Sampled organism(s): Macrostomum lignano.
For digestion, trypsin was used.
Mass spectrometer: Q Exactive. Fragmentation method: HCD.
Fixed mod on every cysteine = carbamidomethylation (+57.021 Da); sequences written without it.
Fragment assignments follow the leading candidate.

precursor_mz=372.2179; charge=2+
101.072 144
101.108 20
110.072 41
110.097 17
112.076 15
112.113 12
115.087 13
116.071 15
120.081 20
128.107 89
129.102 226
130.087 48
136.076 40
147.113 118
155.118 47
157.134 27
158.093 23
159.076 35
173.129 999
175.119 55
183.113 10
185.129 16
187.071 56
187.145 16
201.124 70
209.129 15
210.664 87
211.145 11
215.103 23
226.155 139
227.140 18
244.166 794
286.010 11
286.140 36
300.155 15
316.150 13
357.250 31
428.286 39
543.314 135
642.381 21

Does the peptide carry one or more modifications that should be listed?
No, none.

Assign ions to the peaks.
ion	m/z
y1 +K	147.11
y2 +P	244.17
y3 +L	357.25
y4 +A	428.29
y5 +D	543.31
y6 +V	642.38
b2 +TV	201.12
b3 +D	316.15
y1-H2O	129.10
y1-NH3	130.09
y2-H2O	226.16
y2-NH3	227.14
b2-H2O	183.11
a2	173.13
AL-CO internal	157.13
DA-CO internal	159.08
AL internal	185.13
DA internal	187.07
LP internal	211.15
VD internal	215.10
VDA internal	286.14
DAL internal	300.16
Imm-K	101.11

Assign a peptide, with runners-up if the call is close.
TVDALPK
Reliability: 99%